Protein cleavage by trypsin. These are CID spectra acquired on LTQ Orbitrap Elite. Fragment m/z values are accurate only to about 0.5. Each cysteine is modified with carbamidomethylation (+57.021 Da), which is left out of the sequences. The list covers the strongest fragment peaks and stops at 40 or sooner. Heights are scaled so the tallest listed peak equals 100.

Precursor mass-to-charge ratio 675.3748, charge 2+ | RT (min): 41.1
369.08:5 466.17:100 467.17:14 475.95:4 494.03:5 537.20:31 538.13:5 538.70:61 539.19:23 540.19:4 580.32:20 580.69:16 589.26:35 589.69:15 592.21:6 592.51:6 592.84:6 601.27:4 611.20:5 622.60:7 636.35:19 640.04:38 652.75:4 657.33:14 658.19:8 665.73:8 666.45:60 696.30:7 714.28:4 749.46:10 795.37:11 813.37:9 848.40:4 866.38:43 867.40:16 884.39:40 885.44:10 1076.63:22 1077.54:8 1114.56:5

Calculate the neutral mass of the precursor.
Computed: 1348.735 Da. Method: (m/z − 1.00728) × 2.

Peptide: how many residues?
Residue count: 13.

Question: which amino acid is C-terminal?
Arginine (R).

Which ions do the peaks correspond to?
369.08 is y3 +PPR, 466.17 is y4 +P, 537.20 is y5 +A, 636.35 is y6 +V, 749.46 is y7 +I, 1076.63 is y10 +PTE, 538.70 is y10 2+, 589.26 is y11 2+ +T, 601.27 is b6, 714.28 is b7 +I, 813.37 is b8 +V, 884.39 is b9 +A, 580.32 is y11-H2O 2+, 696.30 is b7-H2O, 795.37 is b8-H2O, 866.38 is b9-H2O, 666.45 is precursor-H2O 2+, 467.17 is y4 isotope, 538.13 is y5 isotope, 867.40 is b9-H2O isotope, 885.44 is b9 isotope, 1077.54 is y10 isotope

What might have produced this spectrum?
TATPTEIVAPPPR [secure, 99%]

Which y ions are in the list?
y3, y4, y5, y6, y7, y10 and y11.

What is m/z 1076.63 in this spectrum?
m/z 1076.63 represents y10, namely the last 10 residues (PTEIVAPPPR), charge 1+.

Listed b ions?
b6, b7, b8 and b9.

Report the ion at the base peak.
At m/z 466.17: y4, corresponding to the last 4 residues (PPPR), charge 1+.